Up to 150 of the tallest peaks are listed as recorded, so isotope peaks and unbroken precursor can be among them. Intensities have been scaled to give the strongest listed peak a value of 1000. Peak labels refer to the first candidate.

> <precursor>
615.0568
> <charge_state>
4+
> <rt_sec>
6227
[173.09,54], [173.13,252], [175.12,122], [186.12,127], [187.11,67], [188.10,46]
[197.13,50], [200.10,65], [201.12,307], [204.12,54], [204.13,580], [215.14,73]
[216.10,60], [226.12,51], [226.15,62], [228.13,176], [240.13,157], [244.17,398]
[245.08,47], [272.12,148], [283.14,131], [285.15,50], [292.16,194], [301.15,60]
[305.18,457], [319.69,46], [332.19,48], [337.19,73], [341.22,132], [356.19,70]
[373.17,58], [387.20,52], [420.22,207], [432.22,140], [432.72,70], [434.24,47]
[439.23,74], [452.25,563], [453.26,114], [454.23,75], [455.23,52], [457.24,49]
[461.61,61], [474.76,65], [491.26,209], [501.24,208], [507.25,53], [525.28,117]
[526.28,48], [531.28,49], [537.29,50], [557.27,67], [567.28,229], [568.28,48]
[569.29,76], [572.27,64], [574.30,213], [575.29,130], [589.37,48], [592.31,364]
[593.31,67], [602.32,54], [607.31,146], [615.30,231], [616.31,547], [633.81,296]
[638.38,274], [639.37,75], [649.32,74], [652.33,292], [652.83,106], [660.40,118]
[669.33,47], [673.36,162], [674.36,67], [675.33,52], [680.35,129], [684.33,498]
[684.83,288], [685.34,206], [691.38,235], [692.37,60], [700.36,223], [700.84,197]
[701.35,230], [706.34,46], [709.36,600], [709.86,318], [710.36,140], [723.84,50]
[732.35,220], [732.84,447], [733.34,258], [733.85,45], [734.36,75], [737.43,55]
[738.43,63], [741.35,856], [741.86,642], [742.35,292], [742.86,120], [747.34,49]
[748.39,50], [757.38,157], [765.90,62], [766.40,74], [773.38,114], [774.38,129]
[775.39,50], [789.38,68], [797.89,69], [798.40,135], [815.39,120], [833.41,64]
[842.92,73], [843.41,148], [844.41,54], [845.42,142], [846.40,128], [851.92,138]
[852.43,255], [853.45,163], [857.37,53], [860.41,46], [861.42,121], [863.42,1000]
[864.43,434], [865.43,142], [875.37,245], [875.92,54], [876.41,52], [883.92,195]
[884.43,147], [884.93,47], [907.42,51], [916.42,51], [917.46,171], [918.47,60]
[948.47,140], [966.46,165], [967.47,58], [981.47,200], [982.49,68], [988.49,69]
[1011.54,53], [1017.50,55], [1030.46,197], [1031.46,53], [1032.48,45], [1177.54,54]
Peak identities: 204.13 [y2 +GK] | 305.18 [y3 +T] | 452.25 [y4 +F] | 567.28 [y5 +D] | 680.35 [y6 +L] | 981.47 [y9 +PGM[Oxidation]] | 569.29 [y10++ +R] | 633.81 [y11++ +E] | 684.33 [y12++ +T] | 741.35 [y13++ +N] | 797.89 [y14++ +I] | 883.92 [y16++ +GD] | 292.16 [b2 +YK] | 420.22 [b3 +Q] | 491.26 [b4 +A] | 592.31 [b5 +T] | 691.38 [b6 +V] | 748.39 [b7 +G] | 863.42 [b8 +D] | 432.22 [b8++] | 669.33 [b18+++] | 186.12 [y2-H2O] | 187.11 [y2-NH3] | 434.24 [y4-H2O] | 537.29 [y10-CH4SO++] | 652.33 [y12-CH4SO++] | 675.33 [y12-H2O++] | 709.36 [y13-CH4SO++] | 732.35 [y13-H2O++] | 732.84 [y13-NH3++] | 765.90 [y14-CH4SO++] | 789.38 [y14-NH3++] | 851.92 [y16-CH4SO++] | 574.30 [b5-H2O] | 575.29 [b5-NH3] | 673.36 [b6-H2O] | 674.36 [b6-NH3] | 337.19 [b6-H2O++] | 845.42 [b8-H2O] | 846.40 [b8-NH3] | 173.09 [int. AT] | 173.13 [int. TV-CO] | 188.10 [int. NT-CO] | 200.10 [int. QA] | 201.12 [int. TV] | 216.10 [int. NT] | 228.13 [int. IN] | 272.12 [int. VGD] | 283.14 [int. QAT-H2O] | 301.15 [int. QAT] | 373.17 [int. TVGD] | 387.20 [int. TER] | 501.24 [int. NTER] | 432.72 [b8++ isotope] | 453.26 [y4 isotope] | 568.28 [y5 isotope] | 593.31 [b5 isotope] | 652.83 [y12-CH4SO++ isotope] | 684.83 [y12++ isotope] | 685.34 [y12++ 2nd isotope] | 709.86 [y13-CH4SO++ isotope] | 710.36 [y13-CH4SO++ 2nd isotope] | 733.34 [y13-NH3++ isotope] | 733.85 [y13-NH3++ 2nd isotope] | 741.86 [y13++ isotope] | 742.35 [y13++ 2nd isotope] | 742.86 [y13++ 3rd isotope] | 766.40 [y14-CH4SO++ isotope] | 852.43 [y16-CH4SO++ isotope] | 864.43 [b8 isotope] | 865.43 [b8 2nd isotope] | 884.43 [y16++ isotope] | 884.93 [y16++ 2nd isotope]
Top candidate: YKQATVGDINTERPGM[Oxidation]LDFTGK [very strong]
PTMs: oxidation on M16
Elemental formula: C106H169N29O36S
Share of listed intensity explained: 66%
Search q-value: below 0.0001
Protein match: Acyl-CoA-binding protein (DBI, A0A1D5QGH2)
Position in protein: 92-113
Taxon: Macaca mulatta
Precursor neutral mass: 2456.198 Da
Residues whose order the peaks leave open: Y1-K2, P14-M16, G21-K22

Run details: The study's record names Macaca mulatta and Rattus norvegicus. The study develops an antibody-free, single-shot LC-MS/MS method to profile phosphorylation across the whole heat-stable tau protein, first in young versus aged rat frontal cortex and then in rhesus macaque prefrontal cortex. Macaques of different ages, young (<18 years) and aged (>18 years), including an aged animal with known low tau phosphorylation, were analysed. Each sample was run as total lysate and after TiO2 phosphopeptide enrichment, using either DTT or TCEP reduction. Conditions of this sample: material: dorsolateral prefrontal cortex; time: 15.5 years of age; age group: young; extract: heat-stable fraction, total lysate (unenriched). The digest was prepared with trypsin. Recorded on Q Exactive.